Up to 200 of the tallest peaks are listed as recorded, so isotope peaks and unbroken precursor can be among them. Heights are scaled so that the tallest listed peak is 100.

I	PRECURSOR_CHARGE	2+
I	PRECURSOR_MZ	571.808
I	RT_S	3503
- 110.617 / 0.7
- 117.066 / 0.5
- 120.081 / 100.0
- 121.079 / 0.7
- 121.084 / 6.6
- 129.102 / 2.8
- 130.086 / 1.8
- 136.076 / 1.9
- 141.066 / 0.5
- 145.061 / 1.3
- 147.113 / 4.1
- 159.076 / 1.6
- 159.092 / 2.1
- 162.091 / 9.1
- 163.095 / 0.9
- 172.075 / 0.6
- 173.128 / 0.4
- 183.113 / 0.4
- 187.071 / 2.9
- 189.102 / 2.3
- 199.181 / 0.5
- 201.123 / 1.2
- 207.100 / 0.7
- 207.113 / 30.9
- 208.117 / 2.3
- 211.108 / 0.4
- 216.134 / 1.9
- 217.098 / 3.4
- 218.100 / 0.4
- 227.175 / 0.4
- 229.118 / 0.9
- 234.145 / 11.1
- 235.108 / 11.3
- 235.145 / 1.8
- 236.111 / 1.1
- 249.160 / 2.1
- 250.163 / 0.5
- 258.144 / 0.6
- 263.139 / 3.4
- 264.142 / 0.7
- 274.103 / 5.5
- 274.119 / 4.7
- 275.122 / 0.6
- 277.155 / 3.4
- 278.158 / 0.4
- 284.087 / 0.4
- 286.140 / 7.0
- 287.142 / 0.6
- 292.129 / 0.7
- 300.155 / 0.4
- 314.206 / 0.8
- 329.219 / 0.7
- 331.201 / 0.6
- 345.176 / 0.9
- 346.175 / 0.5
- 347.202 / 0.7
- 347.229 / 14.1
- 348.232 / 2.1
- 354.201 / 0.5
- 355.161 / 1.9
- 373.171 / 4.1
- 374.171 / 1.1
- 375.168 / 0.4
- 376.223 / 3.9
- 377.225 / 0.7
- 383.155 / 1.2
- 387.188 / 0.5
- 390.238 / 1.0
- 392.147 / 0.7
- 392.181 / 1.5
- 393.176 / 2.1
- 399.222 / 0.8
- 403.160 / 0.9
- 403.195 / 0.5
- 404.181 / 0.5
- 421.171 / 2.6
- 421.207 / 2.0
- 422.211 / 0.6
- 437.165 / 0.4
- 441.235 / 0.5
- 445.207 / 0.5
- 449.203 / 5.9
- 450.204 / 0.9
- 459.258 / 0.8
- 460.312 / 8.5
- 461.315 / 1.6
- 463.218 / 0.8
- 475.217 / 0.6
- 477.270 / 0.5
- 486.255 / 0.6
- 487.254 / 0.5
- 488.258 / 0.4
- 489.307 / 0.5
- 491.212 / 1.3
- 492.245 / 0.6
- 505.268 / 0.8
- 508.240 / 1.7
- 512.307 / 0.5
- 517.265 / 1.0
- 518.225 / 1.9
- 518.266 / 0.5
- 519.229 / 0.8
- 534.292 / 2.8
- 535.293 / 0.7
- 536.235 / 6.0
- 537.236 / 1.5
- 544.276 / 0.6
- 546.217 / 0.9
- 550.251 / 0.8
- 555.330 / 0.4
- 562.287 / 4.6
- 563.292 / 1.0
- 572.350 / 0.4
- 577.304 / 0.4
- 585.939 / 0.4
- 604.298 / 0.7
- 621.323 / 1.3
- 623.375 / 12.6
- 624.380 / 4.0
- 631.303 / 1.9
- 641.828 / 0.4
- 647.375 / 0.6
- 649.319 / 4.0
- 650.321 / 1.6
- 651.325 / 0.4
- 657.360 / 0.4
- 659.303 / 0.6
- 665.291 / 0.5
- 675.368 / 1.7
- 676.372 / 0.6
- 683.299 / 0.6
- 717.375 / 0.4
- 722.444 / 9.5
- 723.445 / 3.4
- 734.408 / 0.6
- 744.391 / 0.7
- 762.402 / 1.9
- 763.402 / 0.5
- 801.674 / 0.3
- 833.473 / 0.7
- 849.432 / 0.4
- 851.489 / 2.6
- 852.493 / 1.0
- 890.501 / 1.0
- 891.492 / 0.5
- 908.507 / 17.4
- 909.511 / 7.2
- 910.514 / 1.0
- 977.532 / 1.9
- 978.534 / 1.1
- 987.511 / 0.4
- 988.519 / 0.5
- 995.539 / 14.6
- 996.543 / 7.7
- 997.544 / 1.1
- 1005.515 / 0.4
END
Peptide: FSGEVYILSK
Confidence: firm, 99%
Elemental formula: C54H83N11O16 | Calculated monoisotopic mass: 1141.6019 Da | Explained intensity: 81% | Protein match: Elongation factor Tu (tuf, A0A857DGL7) | Protein's organism: Dehalobacter restrictus | Residues whose order the peaks leave open: none
Ions assigned: 117.066 = int SG-CO, 120.081 = immonium F, 121.084 = immonium F 13C, 129.102 = y1-H2O, 130.086 = y1-NH3, 136.076 = immonium Y, 145.061 = int SG, 147.113 = y1, 159.076 = int GE-CO, 173.128 = int LS-CO, 183.113 = int LS-H2O, 187.071 = int GE, 199.181 = int IL-CO, 201.123 = int LS, 207.113 = a2, 208.117 = a2 13C, 211.108 = int EV-H2O, 216.134 = y2-H2O, 217.098 = b2-H2O, 218.100 = b2-H2O 13C, 227.175 = int IL, 229.118 = int EV, 234.145 = y2, 235.108 = b2, 235.145 = int VY-CO, 236.111 = b2 13C, 249.160 = int YI-CO, 250.163 = int YI-CO 13C, 263.139 = int VY, 264.142 = int VY 13C, 274.103 = int SGE, 274.119 = b3-H2O, 275.122 = b3-H2O 13C, 277.155 = int YI, 278.158 = int YI 13C, 286.140 = int GEV, 287.142 = int GEV 13C, 292.129 = b3, 314.206 = int ILS, 329.219 = y3-H2O, 347.229 = y3, 348.232 = y3 13C, 373.171 = int SGEV, 374.171 = int EVY-H2O, 376.223 = int VYI, 377.225 = int VYI 13C, 390.238 = int YIL, 392.181 = int EVY, 393.176 = a4, 403.160 = b4-H2O, 421.171 = b4, 449.203 = int GEVY, 450.204 = int GEVY 13C, 460.312 = y4, 461.315 = y4 13C, 477.270 = int YILS, 489.307 = int VYIL, 505.268 = int EVYI, 623.375 = y5, 624.380 = y5 13C, 665.291 = b6-H2O, 683.299 = b6, 722.444 = y6, 723.445 = y6 13C, 833.473 = y7-H2O, 851.489 = y7, 852.493 = y7 13C, 890.501 = y8-H2O, 908.507 = y8, 909.511 = y8 13C, 910.514 = y8 13C2, 977.532 = y9-H2O, 978.534 = y9-H2O 13C, 995.539 = y9, 996.543 = y9 13C, 997.544 = y9 13C2

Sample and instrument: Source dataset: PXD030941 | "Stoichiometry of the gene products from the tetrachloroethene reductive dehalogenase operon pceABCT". Origin (species): Dehalobacter restrictus. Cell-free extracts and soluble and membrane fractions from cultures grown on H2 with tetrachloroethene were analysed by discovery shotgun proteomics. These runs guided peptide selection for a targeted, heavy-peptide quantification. Enzyme: trypsin. Spectra were recorded on Orbitrap Exploris 480 using HCD fragmentation.